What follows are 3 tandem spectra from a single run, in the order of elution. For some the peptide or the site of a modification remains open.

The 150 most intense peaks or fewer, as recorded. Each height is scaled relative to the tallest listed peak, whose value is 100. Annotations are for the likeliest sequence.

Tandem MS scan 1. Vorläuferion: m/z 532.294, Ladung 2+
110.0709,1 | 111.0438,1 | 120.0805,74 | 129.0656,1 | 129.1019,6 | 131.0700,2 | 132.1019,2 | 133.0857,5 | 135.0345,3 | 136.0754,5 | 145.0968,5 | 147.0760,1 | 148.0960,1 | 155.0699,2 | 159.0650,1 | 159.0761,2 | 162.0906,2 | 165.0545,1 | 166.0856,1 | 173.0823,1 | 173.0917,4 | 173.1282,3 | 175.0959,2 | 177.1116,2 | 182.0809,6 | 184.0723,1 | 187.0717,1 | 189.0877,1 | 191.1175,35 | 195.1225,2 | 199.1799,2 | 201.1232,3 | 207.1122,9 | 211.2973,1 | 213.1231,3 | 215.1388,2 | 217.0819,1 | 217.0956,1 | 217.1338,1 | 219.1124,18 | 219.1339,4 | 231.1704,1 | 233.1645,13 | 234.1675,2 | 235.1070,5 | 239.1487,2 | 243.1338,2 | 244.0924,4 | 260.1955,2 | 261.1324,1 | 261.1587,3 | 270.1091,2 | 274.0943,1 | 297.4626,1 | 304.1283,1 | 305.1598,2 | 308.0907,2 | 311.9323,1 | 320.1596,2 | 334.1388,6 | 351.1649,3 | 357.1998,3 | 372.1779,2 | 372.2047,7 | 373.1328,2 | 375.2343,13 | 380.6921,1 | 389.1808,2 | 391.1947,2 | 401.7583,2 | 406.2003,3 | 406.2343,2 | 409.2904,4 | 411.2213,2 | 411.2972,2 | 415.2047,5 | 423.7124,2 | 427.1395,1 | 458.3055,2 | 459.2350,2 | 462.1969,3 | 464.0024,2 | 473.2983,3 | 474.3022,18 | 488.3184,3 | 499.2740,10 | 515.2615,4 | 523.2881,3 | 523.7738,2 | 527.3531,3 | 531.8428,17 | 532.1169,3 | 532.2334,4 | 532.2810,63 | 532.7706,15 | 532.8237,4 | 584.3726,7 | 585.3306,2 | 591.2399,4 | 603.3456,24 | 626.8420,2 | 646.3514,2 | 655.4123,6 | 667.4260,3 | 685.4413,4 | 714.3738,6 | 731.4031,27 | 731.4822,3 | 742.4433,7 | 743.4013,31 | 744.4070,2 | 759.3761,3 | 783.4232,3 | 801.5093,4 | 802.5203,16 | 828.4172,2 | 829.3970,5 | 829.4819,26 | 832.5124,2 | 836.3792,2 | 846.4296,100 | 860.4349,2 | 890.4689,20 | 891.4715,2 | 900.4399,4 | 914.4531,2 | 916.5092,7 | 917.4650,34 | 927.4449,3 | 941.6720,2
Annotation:
Imm-F	120.0805
y1-H2O	129.1019
a2	207.1122
b2-H2O	217.0956
b2	235.1070
y2	260.1955
b3-H2O	304.1283
y9-H2O(2+)	406.2343
b5-H2O	462.1969
p-H2O(2+)	523.2881
p-NH3(2+)	523.7738
y5	527.3531
y6	584.3726
y7	655.4123
y8	742.4433
y9	829.4819
y10	916.5092
b10	917.4650
Assignment: FSSSAGPGLLK, confident
PTMs: none
Elemental formula: C48H78N12O15
Probably mixed in: FADQEVRSL (2+, m/z 532.77): y1 132.1019, b2 219.1124, y2 219.1339, b3 334.1388, y3 375.2343, y4 474.3022, b5 591.2399, y5 603.3456, y6 731.4031, y7 846.4296

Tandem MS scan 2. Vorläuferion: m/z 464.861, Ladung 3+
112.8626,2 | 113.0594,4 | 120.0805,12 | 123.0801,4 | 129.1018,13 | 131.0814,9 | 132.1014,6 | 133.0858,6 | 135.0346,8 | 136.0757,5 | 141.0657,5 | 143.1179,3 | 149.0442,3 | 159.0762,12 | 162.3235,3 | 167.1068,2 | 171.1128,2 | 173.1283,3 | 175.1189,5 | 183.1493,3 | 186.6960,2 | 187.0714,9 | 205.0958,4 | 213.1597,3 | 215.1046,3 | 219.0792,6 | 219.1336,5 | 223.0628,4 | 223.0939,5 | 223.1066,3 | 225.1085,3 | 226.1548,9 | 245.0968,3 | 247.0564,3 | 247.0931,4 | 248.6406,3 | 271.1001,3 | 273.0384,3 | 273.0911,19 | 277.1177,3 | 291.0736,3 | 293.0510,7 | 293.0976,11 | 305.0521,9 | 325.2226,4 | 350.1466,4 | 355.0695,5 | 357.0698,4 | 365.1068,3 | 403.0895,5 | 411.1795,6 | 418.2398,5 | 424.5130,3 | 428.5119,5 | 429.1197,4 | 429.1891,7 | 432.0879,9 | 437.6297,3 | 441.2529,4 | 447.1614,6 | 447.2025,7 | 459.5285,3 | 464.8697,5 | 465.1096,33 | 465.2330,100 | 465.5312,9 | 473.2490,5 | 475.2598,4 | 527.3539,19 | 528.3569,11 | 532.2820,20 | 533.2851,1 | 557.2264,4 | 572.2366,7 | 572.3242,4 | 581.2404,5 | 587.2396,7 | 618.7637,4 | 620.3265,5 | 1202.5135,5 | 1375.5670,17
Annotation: -
Assignment: unassigned

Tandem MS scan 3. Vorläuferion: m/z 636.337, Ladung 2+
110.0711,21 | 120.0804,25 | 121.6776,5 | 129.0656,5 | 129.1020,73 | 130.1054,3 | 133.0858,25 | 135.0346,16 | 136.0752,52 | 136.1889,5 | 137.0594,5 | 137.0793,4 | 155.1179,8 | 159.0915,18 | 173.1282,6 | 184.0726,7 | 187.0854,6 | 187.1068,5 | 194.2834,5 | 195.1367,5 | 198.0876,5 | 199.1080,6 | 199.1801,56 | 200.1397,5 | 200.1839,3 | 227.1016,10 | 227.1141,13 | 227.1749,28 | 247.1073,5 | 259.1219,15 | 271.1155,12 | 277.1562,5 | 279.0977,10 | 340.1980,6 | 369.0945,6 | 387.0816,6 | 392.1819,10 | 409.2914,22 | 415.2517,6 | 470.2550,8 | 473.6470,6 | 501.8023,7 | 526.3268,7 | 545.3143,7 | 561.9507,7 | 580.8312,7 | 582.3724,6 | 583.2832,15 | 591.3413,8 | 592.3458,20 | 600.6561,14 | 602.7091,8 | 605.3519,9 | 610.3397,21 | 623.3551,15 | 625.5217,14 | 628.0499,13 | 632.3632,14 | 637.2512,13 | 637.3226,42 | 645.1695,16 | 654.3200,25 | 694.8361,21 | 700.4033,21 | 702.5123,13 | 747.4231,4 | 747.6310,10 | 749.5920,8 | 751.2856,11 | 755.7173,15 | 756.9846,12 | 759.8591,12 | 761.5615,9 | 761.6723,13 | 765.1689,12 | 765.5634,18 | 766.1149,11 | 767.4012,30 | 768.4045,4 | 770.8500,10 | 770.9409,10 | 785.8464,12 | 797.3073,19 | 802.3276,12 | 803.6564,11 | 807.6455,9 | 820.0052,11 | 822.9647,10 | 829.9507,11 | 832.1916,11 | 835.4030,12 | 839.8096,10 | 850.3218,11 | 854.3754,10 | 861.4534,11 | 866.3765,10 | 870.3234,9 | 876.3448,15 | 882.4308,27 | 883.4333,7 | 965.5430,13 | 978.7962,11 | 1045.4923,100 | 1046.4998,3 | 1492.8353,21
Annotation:
Imm-H	110.0711
Imm-Y	136.0752
Imm-Y isotope	137.0793
a2	199.1801
a2 isotope	200.1839
y2	227.1141
b2	227.1749
y3	340.1980
int LYD	392.1819
y5	583.2832
y6	654.3200
y7	767.4012
y7 isotope	768.4045
y8	882.4308
y8 isotope	883.4333
y9	1045.4923
y9 isotope	1046.4998
Assignment: LLYDLADQLHA, confident
PTMs: none
Elemental formula: C58H90N14O18

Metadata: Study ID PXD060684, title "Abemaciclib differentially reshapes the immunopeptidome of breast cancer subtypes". The sample under study is from Homo sapiens. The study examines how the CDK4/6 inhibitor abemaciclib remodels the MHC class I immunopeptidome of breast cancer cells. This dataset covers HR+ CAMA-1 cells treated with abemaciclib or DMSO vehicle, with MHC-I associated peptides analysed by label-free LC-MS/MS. MHC-I associated peptides dried, solubilized in 5% ACN/4% formic acid, separated on 25 cm Aurora C18 column with 106-min gradient on Vanquish Neo UHPLC; Orbitrap Ascend, DDA with HCD 27%. Sample conditions: strain: CAMA-1; material: cell line; health: breast adenocarcinoma (HR+); treatment: abemaciclib. Proteolytic digestion was not part of the sample preparation. Instrument for these spectra: LTQ FT.